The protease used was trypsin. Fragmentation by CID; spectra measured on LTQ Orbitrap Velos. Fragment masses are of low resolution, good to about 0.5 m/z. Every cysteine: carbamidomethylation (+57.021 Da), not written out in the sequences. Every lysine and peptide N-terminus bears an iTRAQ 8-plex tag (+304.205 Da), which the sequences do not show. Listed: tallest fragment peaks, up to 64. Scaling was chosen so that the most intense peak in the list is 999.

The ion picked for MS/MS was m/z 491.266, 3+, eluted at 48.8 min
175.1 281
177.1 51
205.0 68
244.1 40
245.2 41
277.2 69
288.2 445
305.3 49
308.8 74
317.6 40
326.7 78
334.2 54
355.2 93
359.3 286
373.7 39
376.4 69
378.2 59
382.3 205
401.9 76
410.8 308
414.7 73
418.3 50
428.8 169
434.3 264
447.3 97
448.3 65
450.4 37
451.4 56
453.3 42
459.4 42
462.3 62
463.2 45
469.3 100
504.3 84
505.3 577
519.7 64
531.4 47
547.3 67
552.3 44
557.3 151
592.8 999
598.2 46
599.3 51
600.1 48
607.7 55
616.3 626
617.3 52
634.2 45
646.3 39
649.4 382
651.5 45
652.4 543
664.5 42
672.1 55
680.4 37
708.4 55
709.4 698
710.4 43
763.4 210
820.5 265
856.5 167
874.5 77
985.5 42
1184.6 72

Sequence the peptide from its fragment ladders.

For precursor m/z 491.266 and charge 3+: neutral mass 1470.776 Da.

y-ion ladder, read starting at the C-terminus, from H2O plus a proton (19.018):
y1 175.1: +156.1 = R
y2 288.2: +113.1 = L/I
y3 359.3: +71.1 = A
y5 616.3: +257.0 = possibly A + W, or C(+57.02) + P, or E + Q, or R + T (order not shown)
y6 763.4: +147.1 = F
y7 820.5: +57.1 = G
Spacing between the final y ion and MH+: 651.3 = a gap, left open

Here is the b series, read from the N-terminus and starting from a proton (1.007):
b1 434.3: +433.3 = E with the terminal +304.21
b2 505.3: +71.0 = A
b3 652.4: +147.1 = F
b4 709.4: +57.0 = G
b5 856.5: +147.1 = F
b6 985.5: +129.0 = E
b8 1184.6: +199.1 = possibly A + Q (order not shown)
End of the b ladder to MH+ - H2O: 269.2 = possibly L/I + R (order not shown)

b 985.5 plus y 359.3 differs from the neutral mass plus two protons by 128.0 = Q

The peptide that matches is EAFGFEQAIR, with a calculated mass of 1470.777 Da. These steps cannot tell L from I.

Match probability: 0.99
Marked peaks: y1 = 175.1, y2 = 288.2, y5(2+) = 308.8, b4(2+) = 355.2, y3 = 359.3, y6(2+) = 382.3, y7(2+) = 410.8, b5(2+) = 428.8, b1 = 434.3, y4-18 = 469.3, b2 = 505.3, b7(2+) = 557.3, b8(2+) = 592.8, y5 = 616.3, y5 isotope = 617.3, b9(2+) = 649.4, b3 = 652.4, b4 = 709.4, b4 isotope = 710.4, y6 = 763.4, y7 = 820.5, b5 = 856.5, b6 = 985.5, b8 = 1184.6